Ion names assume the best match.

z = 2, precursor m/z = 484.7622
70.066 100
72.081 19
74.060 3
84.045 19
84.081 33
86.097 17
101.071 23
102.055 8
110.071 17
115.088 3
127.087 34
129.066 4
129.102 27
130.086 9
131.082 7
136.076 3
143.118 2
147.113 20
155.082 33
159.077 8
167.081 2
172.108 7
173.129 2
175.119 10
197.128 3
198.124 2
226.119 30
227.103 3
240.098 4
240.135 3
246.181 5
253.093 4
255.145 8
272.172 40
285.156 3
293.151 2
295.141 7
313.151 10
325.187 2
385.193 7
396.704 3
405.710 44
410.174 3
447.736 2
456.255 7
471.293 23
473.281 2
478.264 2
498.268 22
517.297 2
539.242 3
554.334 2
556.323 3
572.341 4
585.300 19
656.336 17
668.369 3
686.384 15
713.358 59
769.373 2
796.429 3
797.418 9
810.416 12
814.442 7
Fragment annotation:
| m/z | ion |
|---|---|
| 147.113 | y_1 |
| 246.181 | y_2 |
| 471.293 | y_4 |
| 572.341 | y_5 |
| 686.384 | y_6 |
| 814.442 | y_7 |
| 456.255 | y_8++ |
| 155.082 | b_2 |
| 129.102 | y_1-H2O |
| 130.086 | y_1-NH3 |
| 554.334 | y_5-H2O |
| 668.369 | y_6-H2O |
| 796.429 | y_7-H2O |
| 797.418 | y_7-NH3 |
| 447.736 | y_8-NH3++ |
| 127.087 | a_2 |
| 255.145 | a_3 |
| 295.141 | int(NTP-H2O) |
| 313.151 | int(NTP) |
| 325.187 | int(PQV) |
| 70.066 | imm P |
| 72.081 | imm V |
| 74.060 | imm T |
| 84.045 | imm Q-NH3 |
| 84.081 | imm K-NH3 |
| 101.071 | imm Q |
Possible peptides:
1. GPQNTPQVK - 0.99
PTMs: none
Chemical formula: C41H69N13O14
Precursor mass error: +1.2 ppm
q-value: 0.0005
Taxon: Mytilus edulis
Residues the ladder does not order: P6-Q7

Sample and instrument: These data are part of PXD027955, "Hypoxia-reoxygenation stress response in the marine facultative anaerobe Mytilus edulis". This sample is of Mytilus edulis origin. The sample: material: digestive gland mitochondria; extract: phosphoprotein enrichment; treatment: normoxic control. Digested with trypsin. Tandem mass spectra were obtained on Q Exactive.